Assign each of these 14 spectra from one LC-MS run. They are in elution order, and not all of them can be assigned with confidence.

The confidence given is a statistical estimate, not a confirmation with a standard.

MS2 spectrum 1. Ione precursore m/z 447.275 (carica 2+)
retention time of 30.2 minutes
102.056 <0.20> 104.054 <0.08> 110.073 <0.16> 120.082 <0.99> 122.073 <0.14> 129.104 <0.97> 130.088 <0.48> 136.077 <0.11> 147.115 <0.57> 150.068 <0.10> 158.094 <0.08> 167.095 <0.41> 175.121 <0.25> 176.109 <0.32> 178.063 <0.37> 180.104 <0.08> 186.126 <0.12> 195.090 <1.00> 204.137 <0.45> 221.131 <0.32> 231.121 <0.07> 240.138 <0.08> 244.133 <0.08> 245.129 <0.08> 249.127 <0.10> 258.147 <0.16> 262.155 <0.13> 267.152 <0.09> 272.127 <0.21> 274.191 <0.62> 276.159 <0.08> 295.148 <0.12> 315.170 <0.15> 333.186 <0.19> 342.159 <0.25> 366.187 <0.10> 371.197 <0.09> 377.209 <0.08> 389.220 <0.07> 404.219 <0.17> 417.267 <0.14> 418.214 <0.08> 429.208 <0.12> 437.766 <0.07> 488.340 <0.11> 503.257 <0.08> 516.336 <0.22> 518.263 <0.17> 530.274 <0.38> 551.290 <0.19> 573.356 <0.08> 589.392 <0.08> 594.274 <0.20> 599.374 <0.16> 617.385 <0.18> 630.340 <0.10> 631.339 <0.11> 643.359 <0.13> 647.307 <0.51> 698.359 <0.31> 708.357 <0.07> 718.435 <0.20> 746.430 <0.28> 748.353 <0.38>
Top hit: RFIVTEK at M+1
Match probability: 0.95
Other possibilities: none found
Calculated monoisotopic mass: 891.5178 Da
Explained intensity: 34%
Identified fragments: F immonium 120.082; y1-H2O 129.104; y1 147.115; y1-NH3 130.088; b6 746.430; b4 516.336; E immonium 102.056; a6 718.435; b5 617.385; b5-H2O 599.374; y2-H2O 258.147; b3 417.267; a4 488.340; y2 276.159; y3 377.209; a5 589.392; p-H2O++ 437.766

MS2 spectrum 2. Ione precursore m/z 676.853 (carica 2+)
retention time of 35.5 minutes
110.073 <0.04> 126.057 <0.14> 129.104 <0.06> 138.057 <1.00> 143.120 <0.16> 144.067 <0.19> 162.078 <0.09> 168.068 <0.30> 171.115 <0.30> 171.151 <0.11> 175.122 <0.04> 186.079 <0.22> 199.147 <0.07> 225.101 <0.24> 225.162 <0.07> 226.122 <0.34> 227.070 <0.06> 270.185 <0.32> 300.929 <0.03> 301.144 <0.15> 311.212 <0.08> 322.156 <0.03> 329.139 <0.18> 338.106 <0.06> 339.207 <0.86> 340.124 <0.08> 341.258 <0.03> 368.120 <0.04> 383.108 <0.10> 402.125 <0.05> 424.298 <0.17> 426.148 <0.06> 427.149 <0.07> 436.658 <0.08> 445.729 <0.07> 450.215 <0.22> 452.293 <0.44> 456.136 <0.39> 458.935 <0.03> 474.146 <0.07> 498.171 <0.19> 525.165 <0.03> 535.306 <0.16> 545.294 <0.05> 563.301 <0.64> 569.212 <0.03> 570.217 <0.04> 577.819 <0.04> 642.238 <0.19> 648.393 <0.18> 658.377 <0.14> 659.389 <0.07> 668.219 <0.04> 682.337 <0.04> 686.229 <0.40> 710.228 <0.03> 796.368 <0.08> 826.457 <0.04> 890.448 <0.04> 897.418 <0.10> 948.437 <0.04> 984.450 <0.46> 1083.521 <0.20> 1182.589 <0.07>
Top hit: AVVVSTNS[+27.9949]GYTAR
Match probability: 0.60
Other possibilities: AVVVSTNSGYT[+27.9949]AR - 0.20; another sequence or form - 0.20
Source protein: Pyruvate kinase (pyk, A0AB35G0F5)
Identified fragments, assuming the first: y9 984.450; b3 270.185; b2 171.115; y10 1083.521; a2 143.120; y8 897.418; y7 796.368; y11 1182.589; y1 175.122

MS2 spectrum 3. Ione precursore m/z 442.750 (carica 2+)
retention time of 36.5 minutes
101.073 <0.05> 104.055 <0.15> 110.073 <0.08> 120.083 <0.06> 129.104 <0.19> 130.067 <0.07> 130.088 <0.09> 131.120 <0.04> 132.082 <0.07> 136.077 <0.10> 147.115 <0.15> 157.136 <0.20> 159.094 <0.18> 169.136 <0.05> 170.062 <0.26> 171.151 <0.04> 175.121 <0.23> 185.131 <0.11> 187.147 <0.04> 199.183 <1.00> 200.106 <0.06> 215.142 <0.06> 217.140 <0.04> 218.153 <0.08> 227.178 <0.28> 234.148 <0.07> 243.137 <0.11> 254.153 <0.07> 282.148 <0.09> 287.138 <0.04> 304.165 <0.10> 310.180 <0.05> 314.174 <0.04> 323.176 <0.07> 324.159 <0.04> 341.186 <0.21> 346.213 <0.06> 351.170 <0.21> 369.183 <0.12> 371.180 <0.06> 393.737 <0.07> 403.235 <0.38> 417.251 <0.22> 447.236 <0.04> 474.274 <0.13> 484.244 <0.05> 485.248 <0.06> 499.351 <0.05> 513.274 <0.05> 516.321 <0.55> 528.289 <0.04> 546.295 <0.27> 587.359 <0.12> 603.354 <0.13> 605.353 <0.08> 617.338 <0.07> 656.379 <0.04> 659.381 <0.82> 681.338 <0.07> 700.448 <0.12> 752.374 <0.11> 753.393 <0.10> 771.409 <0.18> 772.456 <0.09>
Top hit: LN[-17.0265]ASLVER
Match probability: 0.75
Other possibilities: another sequence or form - 0.25
Identified fragments: y4 516.321; y3 403.235; y1 175.121; a4 341.186; b4-H2O 351.170; y7 771.409; y5 603.354; b4 369.183; y2 304.165; y7-H2O 753.393; b3 282.148; a3 254.153; y2-NH3 287.138; y6-H2O 656.379

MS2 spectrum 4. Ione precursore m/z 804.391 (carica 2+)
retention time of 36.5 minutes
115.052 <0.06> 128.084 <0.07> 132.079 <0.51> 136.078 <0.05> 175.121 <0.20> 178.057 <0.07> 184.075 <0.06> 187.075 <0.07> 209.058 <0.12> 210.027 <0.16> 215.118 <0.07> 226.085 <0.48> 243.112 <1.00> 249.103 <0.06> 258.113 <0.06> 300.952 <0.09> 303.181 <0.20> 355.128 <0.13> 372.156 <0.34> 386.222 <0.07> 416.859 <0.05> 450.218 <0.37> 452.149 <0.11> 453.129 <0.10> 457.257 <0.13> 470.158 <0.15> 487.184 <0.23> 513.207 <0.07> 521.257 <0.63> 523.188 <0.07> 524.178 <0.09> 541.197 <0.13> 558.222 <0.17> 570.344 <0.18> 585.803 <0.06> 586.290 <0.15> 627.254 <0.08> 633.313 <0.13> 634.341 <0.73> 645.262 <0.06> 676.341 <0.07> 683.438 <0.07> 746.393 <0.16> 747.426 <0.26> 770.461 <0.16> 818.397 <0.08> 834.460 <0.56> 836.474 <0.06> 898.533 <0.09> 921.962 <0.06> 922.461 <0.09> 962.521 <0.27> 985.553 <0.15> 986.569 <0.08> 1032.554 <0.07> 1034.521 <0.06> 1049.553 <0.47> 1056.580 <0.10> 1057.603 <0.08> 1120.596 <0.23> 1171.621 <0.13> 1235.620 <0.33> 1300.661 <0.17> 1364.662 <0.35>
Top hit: NQEDASQSILAM[+15.9949]QR at M+1
Match probability: 0.99
Other possibilities: none found
Calculated monoisotopic mass: 1605.7417 Da
Explained intensity: 72%
Identified fragments: b2 243.112; y5 634.341; y4 521.257; y7 834.460; b2-NH3 226.085; y9 1049.553; y3 450.218; y12 1364.662; b3 372.156; y11 1235.620; y8 962.521; y6 747.426; b4 487.184; y10 1120.596; y2 303.181; y1 175.121; y5-CH4SO 570.344; y12-CH4SO 1300.661; b5 558.222; y7-CH4SO 770.461; b4-NH3 470.158; y9-CH4SO 985.553; y11-CH4SO 1171.621; b3-NH3 355.128; y4-CH4SO 457.257; b5-NH3 541.197; a2 215.118; int(DA) 187.075; y3-CH4SO 386.222; int(QE) 258.113

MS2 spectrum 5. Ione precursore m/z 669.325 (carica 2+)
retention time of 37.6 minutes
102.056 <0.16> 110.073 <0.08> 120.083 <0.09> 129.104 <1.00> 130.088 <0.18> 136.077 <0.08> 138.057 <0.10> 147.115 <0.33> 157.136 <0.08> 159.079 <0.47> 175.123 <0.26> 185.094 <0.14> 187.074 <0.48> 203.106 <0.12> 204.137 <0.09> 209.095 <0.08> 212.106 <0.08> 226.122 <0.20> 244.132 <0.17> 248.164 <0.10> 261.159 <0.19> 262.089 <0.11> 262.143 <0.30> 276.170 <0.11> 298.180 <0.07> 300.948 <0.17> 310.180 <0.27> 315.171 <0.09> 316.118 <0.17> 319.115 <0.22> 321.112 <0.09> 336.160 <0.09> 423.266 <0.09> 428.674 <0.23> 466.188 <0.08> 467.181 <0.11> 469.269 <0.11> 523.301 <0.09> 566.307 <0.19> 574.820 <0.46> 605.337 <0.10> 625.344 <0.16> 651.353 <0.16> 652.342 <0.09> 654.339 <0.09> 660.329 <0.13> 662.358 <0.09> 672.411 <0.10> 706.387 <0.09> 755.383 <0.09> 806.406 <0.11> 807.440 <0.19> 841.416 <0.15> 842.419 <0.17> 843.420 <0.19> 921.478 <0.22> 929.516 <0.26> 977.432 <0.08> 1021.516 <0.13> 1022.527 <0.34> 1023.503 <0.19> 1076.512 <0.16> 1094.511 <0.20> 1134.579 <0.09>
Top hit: DAETNTD[-18.0106]SVIYK
Match probability: 0.50
Other possibilities: DAETNTDS[-18.0106]VIYK - 0.30; DAETNT[-18.0106]DSVIYK - 0.05
Identified fragments, assuming the first: y1-H2O 129.104; b2 187.074; a2 159.079; y9 1022.527; y1 147.115; y2 310.180; y8 921.478; y7 807.440; y1-NH3 130.088; b3 316.118; E immonium 102.056; y3 423.266; y6 706.387; Y immonium 136.077

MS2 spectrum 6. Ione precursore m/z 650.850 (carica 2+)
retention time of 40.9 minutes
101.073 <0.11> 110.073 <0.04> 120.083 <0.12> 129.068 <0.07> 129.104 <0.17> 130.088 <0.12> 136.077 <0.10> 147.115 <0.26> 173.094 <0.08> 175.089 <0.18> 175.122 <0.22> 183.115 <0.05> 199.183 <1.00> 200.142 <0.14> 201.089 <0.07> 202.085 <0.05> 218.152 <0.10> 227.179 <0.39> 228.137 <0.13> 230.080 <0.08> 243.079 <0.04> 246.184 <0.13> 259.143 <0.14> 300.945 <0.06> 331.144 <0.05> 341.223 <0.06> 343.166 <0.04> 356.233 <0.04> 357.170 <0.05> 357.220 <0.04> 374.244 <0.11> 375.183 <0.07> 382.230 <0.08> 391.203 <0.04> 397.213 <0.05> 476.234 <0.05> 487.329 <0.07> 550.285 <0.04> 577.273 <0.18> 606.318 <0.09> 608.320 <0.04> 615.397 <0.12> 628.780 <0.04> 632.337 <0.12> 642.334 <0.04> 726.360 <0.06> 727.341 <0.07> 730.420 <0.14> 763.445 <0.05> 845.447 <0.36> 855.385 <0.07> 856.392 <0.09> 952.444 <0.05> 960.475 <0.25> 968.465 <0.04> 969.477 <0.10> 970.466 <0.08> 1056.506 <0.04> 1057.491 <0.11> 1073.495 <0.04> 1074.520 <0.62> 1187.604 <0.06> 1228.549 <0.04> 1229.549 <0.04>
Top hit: LLNDN[+0.9840]DQLQVK
Match probability: 0.99
Other possibilities: none found
Calculated monoisotopic mass: 1299.6670 Da
Explained intensity: 60%
Source protein: Cell division initiation protein DivIVA (C122C_1886, A0A9Q3XTJ8)
Identified fragments: a2 199.183; y9 1074.520; b2 227.179; y7 845.447; y1 147.115; y8 960.475; y1-H2O 129.104; int(LN-CO) 200.142; y6 730.420; y2 246.184; int(LN) 228.137; y1-NH3 130.088; y3 374.244; y9-NH3 1057.491; Q immonium 101.073; int(ND) 230.080; y4 487.329; y10 1187.604; b3 341.223; int(ND-CO) 202.085; y3-NH3 357.220; y3-H2O 356.233; int(LND) 343.166; p-NH3++ 642.334; y9-H2O 1056.506

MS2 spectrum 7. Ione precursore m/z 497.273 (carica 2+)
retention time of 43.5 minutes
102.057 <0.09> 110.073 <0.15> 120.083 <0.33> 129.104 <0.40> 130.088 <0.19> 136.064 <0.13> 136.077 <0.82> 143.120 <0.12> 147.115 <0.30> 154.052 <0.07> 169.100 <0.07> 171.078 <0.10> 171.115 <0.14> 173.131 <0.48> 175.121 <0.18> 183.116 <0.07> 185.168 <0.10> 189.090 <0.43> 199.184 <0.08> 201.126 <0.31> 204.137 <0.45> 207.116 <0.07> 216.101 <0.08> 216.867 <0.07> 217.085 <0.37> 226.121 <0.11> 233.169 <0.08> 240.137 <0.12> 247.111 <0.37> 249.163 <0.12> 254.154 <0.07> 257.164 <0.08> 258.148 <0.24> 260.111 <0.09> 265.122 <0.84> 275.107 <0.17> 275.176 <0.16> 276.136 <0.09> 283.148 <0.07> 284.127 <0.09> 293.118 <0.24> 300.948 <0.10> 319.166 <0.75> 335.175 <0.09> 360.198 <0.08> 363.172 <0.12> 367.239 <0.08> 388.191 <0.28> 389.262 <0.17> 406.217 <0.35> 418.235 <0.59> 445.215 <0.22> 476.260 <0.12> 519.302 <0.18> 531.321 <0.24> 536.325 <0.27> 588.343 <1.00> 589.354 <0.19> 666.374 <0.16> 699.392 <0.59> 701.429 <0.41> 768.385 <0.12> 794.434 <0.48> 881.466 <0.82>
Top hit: EYLGLVD[+57.0215]K
Match probability: 0.75
Other possibilities: another sequence or form - 0.25
Identified fragments: y5 588.343; a2 265.122; Y immonium 136.077; y2 319.166; y3 418.235; y6 701.429; y1-H2O 129.104; y1 147.115; b3-H2O 388.191; y4 531.321; b2 293.118; b4-H2O 445.215; y1-NH3 130.088; b2-H2O 275.107; a1 102.057

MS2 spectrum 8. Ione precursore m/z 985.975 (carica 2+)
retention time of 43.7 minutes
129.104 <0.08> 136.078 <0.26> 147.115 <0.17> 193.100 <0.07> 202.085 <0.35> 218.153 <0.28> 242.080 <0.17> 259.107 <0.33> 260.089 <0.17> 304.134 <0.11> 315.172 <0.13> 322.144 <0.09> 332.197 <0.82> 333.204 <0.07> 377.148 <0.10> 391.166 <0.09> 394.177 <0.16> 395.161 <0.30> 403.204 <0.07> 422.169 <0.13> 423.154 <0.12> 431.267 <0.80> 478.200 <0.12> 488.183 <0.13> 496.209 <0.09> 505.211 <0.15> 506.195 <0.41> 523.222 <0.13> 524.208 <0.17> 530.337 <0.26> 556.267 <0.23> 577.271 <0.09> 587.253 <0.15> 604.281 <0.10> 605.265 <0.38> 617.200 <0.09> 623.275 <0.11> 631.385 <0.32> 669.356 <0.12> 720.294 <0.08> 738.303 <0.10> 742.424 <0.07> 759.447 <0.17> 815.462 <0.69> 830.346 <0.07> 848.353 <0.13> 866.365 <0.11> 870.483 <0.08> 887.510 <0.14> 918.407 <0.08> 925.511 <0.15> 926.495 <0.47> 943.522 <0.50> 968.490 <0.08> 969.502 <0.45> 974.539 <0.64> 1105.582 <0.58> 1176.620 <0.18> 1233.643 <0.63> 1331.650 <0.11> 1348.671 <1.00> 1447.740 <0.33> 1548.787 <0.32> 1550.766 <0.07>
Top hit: N[+0.9840]SGYTVDGAMSQQTVVNAK
Match probability: 0.95
Other possibilities: none found
Calculated monoisotopic mass: 1969.9051 Da
Explained intensity: 66%
Identified fragments: y13 1348.671; y3 332.197; y4 431.267; y9 974.539; y12 1233.643; y10 1105.582; b5-H2O 506.195; b6-H2O 605.265; y14 1447.740; y6 631.385; y15 1548.787; a4 395.161; y2 218.153; Y immonium 136.078; y5 530.337; y11 1176.620; b3 260.089; b5 524.208; y1 147.115; y7 759.447; b3-H2O 242.080; y8 887.510; b9-H2O 848.353; y3-NH3 315.172; b4 423.154; b6 623.275; y13-NH3 1331.650; b9 866.365; int(GYT-H2O) 304.134; b7 738.303; a5 496.209; int(GYT) 322.144; y1-H2O 129.104; y8-NH3 870.483; b7-H2O 720.294; y7-NH3 742.424

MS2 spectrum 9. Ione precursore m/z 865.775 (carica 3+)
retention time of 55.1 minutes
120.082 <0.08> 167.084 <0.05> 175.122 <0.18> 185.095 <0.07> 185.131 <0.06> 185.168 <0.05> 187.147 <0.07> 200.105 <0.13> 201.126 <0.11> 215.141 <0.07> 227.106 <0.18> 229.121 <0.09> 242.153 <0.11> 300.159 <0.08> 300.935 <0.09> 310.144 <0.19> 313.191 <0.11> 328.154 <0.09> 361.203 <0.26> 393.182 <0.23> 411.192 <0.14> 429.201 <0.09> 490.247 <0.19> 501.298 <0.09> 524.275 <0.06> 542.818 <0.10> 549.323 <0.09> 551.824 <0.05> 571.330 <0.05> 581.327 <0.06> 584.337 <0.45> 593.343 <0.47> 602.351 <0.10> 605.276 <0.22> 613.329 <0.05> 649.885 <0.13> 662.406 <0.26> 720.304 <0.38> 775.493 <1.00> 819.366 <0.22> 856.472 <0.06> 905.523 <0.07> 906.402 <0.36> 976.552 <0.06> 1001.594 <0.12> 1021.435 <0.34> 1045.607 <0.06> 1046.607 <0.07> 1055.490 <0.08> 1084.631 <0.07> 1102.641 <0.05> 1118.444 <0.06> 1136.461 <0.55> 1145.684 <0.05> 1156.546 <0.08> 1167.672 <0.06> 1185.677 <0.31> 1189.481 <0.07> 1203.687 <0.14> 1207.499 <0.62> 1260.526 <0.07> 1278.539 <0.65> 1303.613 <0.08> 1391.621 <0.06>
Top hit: AQIVHLLPETTIAADDSVDDEWR at M+1
Match probability: 0.99
Other possibilities: none found
Calculated monoisotopic mass: 2593.2660 Da
Explained intensity: 79%
Source protein: DNA polymerase III delta prime subunit (C122C_1510, A0ABM9VAD8)
Identified fragments: b7 775.493; y11 1278.539; y10 1207.499; y9 1136.461; b11-H2O++ 593.343; y5 720.304; y7 906.402; y8 1021.435; b11-H2O 1185.677; b6 662.406; y2 361.203; y4 605.276; y6 819.366; y3 490.247; int(PET-H2O) 310.144; int(PE) 227.106; y1 175.122; b11 1203.687; b2 200.105; b12-H2O++ 649.885; b9 1001.594; b3 313.191; int(QI) 242.153; b11++ 602.351; b10-H2O++ 542.818; int(PET) 328.154; int(PETT) 429.201; b9++ 501.298; b5 549.323; y10-H2O 1189.481; int(TI) 215.141; b10-H2O 1084.631; int(TI-CO) 187.147; y11-H2O 1260.526; int(IA) 185.131; y12 1391.621; y9-H2O 1118.444; b10 1102.641; b10++ 551.824; int(PETTIA) 613.329

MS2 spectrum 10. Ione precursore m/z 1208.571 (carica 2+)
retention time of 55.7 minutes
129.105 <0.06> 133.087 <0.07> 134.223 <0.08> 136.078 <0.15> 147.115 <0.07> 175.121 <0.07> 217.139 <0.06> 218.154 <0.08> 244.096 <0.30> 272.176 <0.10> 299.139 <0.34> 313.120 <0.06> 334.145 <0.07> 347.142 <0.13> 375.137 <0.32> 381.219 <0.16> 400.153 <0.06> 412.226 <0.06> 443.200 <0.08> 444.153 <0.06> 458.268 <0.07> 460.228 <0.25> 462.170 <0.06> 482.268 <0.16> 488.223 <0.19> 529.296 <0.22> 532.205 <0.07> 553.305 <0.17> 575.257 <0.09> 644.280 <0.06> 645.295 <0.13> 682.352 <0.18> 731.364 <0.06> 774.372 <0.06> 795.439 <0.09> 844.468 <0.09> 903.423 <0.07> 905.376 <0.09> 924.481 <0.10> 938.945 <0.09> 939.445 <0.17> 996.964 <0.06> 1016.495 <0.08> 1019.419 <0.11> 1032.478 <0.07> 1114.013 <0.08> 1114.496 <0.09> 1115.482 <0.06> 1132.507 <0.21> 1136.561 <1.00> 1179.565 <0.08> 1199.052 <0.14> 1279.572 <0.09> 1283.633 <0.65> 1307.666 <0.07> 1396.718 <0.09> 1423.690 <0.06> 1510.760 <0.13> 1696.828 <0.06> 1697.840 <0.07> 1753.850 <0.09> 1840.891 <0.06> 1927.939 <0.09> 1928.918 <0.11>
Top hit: AGDMISSGGENIFPDEIEATYAK at M+1
Match probability: 0.99
Other possibilities: none found
Calculated monoisotopic mass: 2414.0948 Da
Explained intensity: 67%
Source protein: 2-succinylbenzoate--CoA ligase (menE, A0ABM9V513)
Identified fragments: y10 1136.561; y11 1283.633; b4 375.137; b3 244.096; a5 460.228; b12 1132.507; b5 488.223; y6 682.352; y5 553.305; y3 381.219; y4 482.268; Y immonium 136.078; p-H2O++ 1199.052; a4 347.142; y13 1510.760; b11 1019.419; y8 924.481; y12 1396.718; y18 1927.939; y16 1753.850; b12-H2O 1114.496; b6 575.257; y7 795.439; b10 905.376; b13 1279.572; y2 218.154; y1 147.115; y15 isotope 1697.840; y1-H2O 129.105; b7-H2O 644.280; b12-NH3 1115.482; y17 1840.891; y15 1696.828

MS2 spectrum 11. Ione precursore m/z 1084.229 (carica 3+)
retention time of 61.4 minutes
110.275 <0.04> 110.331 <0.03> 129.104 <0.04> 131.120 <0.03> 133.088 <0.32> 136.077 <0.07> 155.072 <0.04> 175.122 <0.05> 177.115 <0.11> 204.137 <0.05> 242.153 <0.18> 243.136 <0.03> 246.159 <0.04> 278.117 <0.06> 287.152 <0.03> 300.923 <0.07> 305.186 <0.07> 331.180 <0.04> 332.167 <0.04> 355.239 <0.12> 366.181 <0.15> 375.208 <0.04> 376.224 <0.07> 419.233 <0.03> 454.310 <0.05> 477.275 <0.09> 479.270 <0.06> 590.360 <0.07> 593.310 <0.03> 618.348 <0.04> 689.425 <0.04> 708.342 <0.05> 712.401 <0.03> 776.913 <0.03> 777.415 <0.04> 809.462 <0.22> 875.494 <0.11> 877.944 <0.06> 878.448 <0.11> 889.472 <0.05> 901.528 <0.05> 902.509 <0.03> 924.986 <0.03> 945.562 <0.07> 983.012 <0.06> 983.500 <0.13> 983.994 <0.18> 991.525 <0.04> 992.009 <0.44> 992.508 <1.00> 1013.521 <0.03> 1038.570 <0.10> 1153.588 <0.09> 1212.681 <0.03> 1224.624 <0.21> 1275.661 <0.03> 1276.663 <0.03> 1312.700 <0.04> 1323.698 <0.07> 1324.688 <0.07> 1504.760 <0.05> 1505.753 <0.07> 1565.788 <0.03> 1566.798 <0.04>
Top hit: LQLVFDKTPFYAEMGGQVADYGEVLTATGK at M+2
Match probability: 0.90
Other possibilities: LQLVFDKTPFYAEMGGQ[+0.9840]VADYGEVLTATGK at M+1 - 0.05
Calculated monoisotopic mass: 3247.6111 Da
Explained intensity: 29%
Source protein: Alanine--tRNA ligase (alaS, A0ABP2B520)
Identified fragments, assuming the first: y12 1224.624; b2 242.153; b3 355.239; y9 875.494; y10 1038.570; y5 477.275; y11 1153.588; y6 590.360; Y immonium 136.077; y3 305.186; y4 376.224; b8 945.562; y13 1323.698; b4 454.310; y2 204.137; y1-H2O 129.104; b13++ isotope 777.415; y16 isotope 1566.798; y7 689.425; b12++ 712.401; b13++ 776.913; y16 1565.788

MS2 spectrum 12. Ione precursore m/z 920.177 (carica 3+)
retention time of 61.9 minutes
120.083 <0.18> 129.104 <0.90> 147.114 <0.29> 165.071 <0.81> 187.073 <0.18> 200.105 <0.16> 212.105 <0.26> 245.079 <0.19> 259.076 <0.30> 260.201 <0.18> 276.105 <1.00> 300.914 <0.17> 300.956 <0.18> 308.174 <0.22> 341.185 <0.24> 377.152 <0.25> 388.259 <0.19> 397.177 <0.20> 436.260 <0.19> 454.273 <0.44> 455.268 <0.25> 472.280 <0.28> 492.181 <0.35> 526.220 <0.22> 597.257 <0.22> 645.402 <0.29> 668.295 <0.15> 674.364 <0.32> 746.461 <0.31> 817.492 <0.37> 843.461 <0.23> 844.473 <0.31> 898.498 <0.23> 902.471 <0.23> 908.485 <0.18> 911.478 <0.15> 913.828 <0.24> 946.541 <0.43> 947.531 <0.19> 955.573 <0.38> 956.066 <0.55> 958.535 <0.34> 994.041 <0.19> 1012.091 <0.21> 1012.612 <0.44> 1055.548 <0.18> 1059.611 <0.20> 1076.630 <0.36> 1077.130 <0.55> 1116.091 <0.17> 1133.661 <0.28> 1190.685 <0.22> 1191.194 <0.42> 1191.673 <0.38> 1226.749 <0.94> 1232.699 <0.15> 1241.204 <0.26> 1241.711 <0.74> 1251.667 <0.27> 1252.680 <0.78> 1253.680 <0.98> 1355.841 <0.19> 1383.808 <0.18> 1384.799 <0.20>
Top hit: M[+15.9949]QTDIEIAQAADVKPITEIATIAGLK at M+2
Match probability: 0.90
Other possibilities: none found
Calculated monoisotopic mass: 2755.4677 Da
Explained intensity: 39%
Source protein: Formate--tetrahydrofolate ligase (fhs, A0A9Q3SWL8)
Identified fragments: b2 276.105; y12 1226.749; y1-H2O 129.104; y24++ isotope 1241.711; y21++ isotope 1077.130; y23++ isotope 1191.194; y19++ 955.573; y21++ 1076.630; b4 492.181; b2-NH3 259.076; y1 147.114; b2-CH4SO 212.105; y24++ 1241.204; b3 377.152; p-NH3+++ 913.828; y23++ 1190.685; y20++ 1012.091; y4 388.259; y2 260.201; y24-NH3++ 1232.699

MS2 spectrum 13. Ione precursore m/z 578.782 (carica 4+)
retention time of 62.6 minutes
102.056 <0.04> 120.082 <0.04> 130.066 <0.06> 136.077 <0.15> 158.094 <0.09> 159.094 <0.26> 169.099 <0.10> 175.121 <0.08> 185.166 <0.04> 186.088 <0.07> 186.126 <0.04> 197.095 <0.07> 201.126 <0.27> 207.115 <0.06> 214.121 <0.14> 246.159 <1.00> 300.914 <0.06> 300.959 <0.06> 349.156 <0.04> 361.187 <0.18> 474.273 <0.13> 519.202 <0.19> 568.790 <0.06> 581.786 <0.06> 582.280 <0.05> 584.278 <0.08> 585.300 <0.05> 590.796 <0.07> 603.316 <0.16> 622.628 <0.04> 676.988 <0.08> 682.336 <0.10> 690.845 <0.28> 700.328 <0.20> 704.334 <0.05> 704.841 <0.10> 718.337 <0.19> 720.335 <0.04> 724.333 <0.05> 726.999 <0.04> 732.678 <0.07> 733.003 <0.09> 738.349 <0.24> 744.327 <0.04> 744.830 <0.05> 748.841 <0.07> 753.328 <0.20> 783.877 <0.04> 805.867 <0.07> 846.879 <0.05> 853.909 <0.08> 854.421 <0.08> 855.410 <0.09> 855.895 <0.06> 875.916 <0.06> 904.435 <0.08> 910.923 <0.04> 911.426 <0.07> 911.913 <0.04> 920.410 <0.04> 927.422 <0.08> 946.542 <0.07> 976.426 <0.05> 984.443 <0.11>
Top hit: VNAYNPGIVLTPMWDEIDAR with a calcium ion in place of two protons (+37.947 Da) (unlocalised)
Match probability: 0.40
Other possibilities: another sequence or form - 0.60
Identified fragments: y2 246.159; W immonium 159.094; y3 361.187; y5 603.316; Y immonium 136.077; b2 214.121; y4 474.273; y1-NH3 158.094; y1 175.121; b2-NH3 197.095; y15++ 875.916; y5-H2O 585.300; int(NAY) 349.156; a2 186.126; E immonium 102.056

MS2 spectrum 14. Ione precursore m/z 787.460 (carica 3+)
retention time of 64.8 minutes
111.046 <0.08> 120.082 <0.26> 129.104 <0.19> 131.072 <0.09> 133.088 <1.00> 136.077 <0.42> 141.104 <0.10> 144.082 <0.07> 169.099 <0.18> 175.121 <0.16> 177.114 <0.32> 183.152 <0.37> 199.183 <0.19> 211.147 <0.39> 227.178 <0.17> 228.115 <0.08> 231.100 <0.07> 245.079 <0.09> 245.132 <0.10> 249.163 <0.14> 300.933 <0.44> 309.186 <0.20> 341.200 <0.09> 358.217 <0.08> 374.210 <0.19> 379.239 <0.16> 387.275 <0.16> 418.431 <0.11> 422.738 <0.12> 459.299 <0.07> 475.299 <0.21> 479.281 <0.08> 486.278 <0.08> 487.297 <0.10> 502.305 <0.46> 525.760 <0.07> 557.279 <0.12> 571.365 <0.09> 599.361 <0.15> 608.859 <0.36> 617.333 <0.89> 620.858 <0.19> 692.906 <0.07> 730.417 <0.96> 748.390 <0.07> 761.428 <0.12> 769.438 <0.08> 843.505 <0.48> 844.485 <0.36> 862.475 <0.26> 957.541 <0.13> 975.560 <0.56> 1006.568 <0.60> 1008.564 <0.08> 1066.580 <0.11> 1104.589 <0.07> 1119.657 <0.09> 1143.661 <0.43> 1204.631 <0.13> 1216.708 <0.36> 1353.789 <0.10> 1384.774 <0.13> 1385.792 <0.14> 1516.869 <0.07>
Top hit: KVSGEFLTLPAPLYILN[+0.9840]DIVR at M+1
Match probability: 0.90
Other possibilities: none found
Calculated monoisotopic mass: 2358.3199 Da
Explained intensity: 63%
Source protein: Sugar-binding domain-containing protein (KII88_05225, A0AB35FZ24)
Identified fragments: y6 730.417; y5 617.333; y8 1006.568; b9 975.560; y7 843.505; y4 502.305; b11 1143.661; Y immonium 136.077; b2-NH3 211.147; y10 1216.708; y10++ 608.859; F immonium 120.082; b8 862.475; int(FLTL) 475.299; int(PLY) 374.210; int(IL-CO) 199.183; b12++ 620.858; int(PA) 169.099; int(IL) 227.178; int(LPAP) 379.239; y1 175.121; y3 387.275; b9-H2O 957.541; b7 761.428; b8-H2O++ 422.738; int(PLYI) 487.297; int(PA-CO) 141.104; b13 1353.789; y9 1119.657; b9-H2O++ 479.281; y12++ 692.906; b14 1516.869

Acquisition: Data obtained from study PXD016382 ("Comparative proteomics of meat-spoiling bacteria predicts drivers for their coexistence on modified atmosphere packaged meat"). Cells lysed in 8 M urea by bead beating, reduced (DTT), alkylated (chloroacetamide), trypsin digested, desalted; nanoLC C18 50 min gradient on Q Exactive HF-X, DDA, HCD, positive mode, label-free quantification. Conditions of this sample: material: bacterial cells; medium: meat simulation medium; time: exponential growth phase. Cleavage enzyme: trypsin. Note that the data were acquired on Q Exactive HF-X with HCD fragmentation.